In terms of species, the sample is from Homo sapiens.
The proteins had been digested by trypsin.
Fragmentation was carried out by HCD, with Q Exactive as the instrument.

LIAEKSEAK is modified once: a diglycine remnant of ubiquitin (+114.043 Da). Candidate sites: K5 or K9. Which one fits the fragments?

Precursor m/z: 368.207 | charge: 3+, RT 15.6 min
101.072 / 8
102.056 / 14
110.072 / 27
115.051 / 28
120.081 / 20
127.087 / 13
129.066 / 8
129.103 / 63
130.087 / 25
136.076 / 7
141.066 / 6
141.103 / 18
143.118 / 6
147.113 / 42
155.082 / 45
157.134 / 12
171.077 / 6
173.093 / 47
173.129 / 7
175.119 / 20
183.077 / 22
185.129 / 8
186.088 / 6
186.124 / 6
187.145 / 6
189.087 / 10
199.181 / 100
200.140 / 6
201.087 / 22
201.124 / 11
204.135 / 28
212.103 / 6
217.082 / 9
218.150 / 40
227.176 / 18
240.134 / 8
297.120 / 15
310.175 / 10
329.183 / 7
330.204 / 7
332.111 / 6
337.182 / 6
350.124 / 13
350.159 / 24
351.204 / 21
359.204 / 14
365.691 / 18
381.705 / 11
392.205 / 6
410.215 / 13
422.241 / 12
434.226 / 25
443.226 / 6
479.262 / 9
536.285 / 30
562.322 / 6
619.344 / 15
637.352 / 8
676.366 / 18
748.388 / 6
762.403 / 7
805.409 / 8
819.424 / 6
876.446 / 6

Agreement with y1 at 147.113, y2 at 218.150 and y4 at 434.226 is found for K5 but not for K9. The residue carrying it is K5: LIAEK[GG]SEAK.

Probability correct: 99%
Fragment assignments:
immonium E	102.056
y1-H2O	129.103
y1-NH3	130.087
y1	147.113
a2	199.181
y2-H2O	200.140
y2-NH3	201.124
y2	218.150
b2	227.176
y3-H2O	329.183
y4	434.226
internal AEK[GG]	443.226
y5	676.366
y6	805.409
y7	876.446